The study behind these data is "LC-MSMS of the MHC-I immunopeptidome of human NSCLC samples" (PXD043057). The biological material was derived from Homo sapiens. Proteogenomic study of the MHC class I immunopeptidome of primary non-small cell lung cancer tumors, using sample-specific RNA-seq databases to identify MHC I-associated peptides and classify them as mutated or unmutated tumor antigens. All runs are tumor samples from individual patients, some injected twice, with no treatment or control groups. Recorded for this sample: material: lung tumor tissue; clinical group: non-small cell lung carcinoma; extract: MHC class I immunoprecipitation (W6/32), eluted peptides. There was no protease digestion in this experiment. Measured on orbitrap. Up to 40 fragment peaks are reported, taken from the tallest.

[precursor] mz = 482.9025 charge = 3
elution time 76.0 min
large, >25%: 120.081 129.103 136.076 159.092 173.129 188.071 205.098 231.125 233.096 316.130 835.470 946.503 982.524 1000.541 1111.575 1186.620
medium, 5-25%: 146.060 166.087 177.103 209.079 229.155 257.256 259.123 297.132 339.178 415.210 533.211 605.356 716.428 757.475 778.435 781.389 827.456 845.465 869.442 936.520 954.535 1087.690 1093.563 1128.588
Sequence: MEGFLNRKHEW - 90%
Modifications: none
Calculated monoisotopic mass: 1445.6874 Da
Intensity explained: 35%
Measured neutral mass: 1445.686 Da
Peak labels:
120.081	imm. F
982.524	y7
159.092	imm. W
205.098	y1
233.096	a2
316.130	y2-H2O
1186.620	y9
1111.575	y8-H2O
869.442	y6